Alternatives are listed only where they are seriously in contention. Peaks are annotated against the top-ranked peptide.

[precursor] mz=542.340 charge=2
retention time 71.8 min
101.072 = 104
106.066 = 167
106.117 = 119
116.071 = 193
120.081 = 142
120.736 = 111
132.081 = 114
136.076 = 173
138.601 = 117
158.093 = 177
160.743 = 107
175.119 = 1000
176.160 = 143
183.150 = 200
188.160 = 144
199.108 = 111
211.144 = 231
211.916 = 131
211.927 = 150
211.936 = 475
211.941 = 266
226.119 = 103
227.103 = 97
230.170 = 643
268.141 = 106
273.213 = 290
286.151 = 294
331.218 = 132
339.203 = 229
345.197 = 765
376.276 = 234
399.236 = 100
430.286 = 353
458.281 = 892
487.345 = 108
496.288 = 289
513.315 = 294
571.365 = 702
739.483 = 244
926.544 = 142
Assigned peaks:
- 101.072: imm(Q)
- 158.093: y1-NH3
- 175.119: y1
- 183.150: internal IP-CO
- 211.144: internal IP
- 230.170: tag ion
- 286.151: y2-NH3
- 339.203: internal PLQ
- 345.197: b1
- 399.236: y3-NH3
- 430.286: a2
- 458.281: b2
- 496.288: y4-NH3
- 513.315: y4
- 571.365: b3
- 739.483: y6
Call: (tmt)-DIIPLQR, 85%
Mods: a TMT 6/10/11-plex tag on the N-terminus
Backbone bonds with an ion: 4 of 6
Protein: Nitric oxide synthase-interacting protein homolog (CG6179, Q9VWV8)
Organism: Drosophila melanogaster
Precursor neutral mass: 1082.665 Da

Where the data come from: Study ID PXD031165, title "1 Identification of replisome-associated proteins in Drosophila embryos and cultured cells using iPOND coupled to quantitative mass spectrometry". Sample source (organism): Drosophila melanogaster. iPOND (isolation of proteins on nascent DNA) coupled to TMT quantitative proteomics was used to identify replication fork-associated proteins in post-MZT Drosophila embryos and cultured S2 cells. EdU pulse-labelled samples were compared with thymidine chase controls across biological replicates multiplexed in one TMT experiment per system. Recorded for this sample: material: whole embryos; time: 3-5 h after egg laying (post-MZT); extract: iPOND streptavidin pull-down of EdU-labelled nascent chromatin; multiplexed conditions: EdU pulse and thymidine chase replicates. The digest was prepared with trypsin. For these spectra the fragmentation method was HCD.